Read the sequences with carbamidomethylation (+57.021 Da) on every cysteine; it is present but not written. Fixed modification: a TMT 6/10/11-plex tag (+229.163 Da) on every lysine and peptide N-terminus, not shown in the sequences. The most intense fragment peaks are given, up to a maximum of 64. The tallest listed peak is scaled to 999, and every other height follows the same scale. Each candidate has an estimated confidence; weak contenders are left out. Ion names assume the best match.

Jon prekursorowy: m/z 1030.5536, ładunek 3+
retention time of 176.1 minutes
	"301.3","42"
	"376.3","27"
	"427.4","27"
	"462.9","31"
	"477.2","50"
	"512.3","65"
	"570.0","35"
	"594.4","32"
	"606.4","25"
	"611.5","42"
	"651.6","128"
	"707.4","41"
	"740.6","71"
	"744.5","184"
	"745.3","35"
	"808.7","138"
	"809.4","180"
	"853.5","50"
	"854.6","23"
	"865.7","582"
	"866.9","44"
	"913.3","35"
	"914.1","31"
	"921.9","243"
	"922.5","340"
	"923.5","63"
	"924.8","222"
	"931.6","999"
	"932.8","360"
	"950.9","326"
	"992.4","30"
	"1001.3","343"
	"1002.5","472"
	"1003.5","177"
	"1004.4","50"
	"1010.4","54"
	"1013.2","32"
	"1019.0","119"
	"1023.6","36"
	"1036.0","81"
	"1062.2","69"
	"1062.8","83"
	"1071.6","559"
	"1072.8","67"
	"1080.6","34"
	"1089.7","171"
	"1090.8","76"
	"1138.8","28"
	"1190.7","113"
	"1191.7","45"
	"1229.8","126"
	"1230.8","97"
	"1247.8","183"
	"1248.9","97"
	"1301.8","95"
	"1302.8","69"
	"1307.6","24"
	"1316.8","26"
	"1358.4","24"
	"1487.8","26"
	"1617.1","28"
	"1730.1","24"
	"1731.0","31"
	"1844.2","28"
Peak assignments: y1 = 376.3, y3 = 606.4, y6 = 931.6, y8 = 1089.7, y9 = 1190.7, y10 = 1247.8, b1 = 301.3, b5 = 611.5, b6 = 740.6, b7 = 853.5, b8 = 924.8, b8 2+ = 462.9, b9 = 1023.6, b10 = 1138.8, b11 = 1301.8, b11 2+ = 651.6, b12 = 1487.8, b12 2+ = 744.5, b13 2+ = 809.4, b14 = 1730.1, b14 2+ = 865.7, b15 2+ = 921.9, b16 2+ = 950.9, b17 2+ = 1001.3, y10-H2O = 1229.8, b15-H2O 2+ = 913.3, b17-H2O 2+ = 992.4, a3 = 427.4, b18-H2O 2+ or b18-NH3 2+ = 1036.0, b7 isotope = 854.6, y8 isotope = 1090.8, y9 isotope = 1191.7, y10-H2O isotope = 1230.8, y10 isotope = 1248.9, b11 isotope = 1302.8, b14 isotope = 1731.0
Candidates: {"APGGVELAVDYWELIGTSAPDLETK": 0.99}
Chemical formula: C135[13C]8H223N29[15N]2O44; Theoretical neutral mass: 3088.6374 Da; Precursor mass error: +0.5 ppm; Explained intensity: 61%; Bonds covered: 17 of 24; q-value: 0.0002; Protein match: asparagine--tRNA ligase (PAPYR_7293, A0ABQ8UDE5); Taxon: Paratrimastix pyriformis; Order not shown by the fragments: P2-V5, S18-A19, P20-L22, E23-T24

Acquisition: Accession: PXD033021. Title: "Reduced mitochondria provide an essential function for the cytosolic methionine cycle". Biological source: Paratrimastix pyriformis. Experimental condition: material: cells; tmt channels: differential centrifugation subcellular fractions (LOPIT). Proteins were digested with trypsin. Instrument = Orbitrap Fusion; fragmentation = CID. Fragment masses are of low resolution, good to about 0.5 m/z.